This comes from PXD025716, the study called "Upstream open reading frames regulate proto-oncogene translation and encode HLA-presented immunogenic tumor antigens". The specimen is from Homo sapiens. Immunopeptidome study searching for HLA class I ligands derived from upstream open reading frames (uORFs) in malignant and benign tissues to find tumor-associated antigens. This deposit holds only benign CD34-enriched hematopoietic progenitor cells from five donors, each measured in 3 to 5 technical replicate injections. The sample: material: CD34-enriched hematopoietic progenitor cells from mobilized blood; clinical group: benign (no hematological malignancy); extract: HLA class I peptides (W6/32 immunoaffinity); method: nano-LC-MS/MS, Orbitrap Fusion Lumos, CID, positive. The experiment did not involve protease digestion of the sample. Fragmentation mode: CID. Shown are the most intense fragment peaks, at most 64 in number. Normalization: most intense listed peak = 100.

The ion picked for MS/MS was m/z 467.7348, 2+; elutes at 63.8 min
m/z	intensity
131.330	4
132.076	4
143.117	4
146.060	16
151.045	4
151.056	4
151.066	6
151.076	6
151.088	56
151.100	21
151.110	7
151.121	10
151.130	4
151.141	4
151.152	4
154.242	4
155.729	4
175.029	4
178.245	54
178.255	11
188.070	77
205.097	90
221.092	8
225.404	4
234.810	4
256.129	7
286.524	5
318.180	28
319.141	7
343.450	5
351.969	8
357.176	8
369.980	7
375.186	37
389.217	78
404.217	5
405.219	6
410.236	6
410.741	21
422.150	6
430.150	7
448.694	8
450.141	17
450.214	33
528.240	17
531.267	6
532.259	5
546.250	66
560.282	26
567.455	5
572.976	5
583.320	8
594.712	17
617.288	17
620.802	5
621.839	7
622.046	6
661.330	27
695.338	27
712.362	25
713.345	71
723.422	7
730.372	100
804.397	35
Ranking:
* SSVTGNALW: 0.99
Modifications: none | Elemental formula: C41H63N11O14 | Precursor mass error: -0.6 ppm | Share of listed intensity explained: 50% | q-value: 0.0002 | Source protein: Telomeric repeat-binding factor 2-interacting protein 1 (TERF2IP, Q9NYB0) | Species: Homo sapiens | Neutral mass: 933.455 Da | Order taken from the database: S1-V3, G5-N6
Identified fragments:
mz,ion
205.097,y(1)
256.129,b(3)-H2O
318.180,y(2)
357.176,b(4)-H2O
375.186,b(4)
389.217,y(3)
528.240,b(6)-H2O
546.250,b(6)
560.282,y(5)
617.288,b(7)
661.330,y(6)
712.362,b(8)-H2O
713.345,b(8)-NH3
730.372,b(8)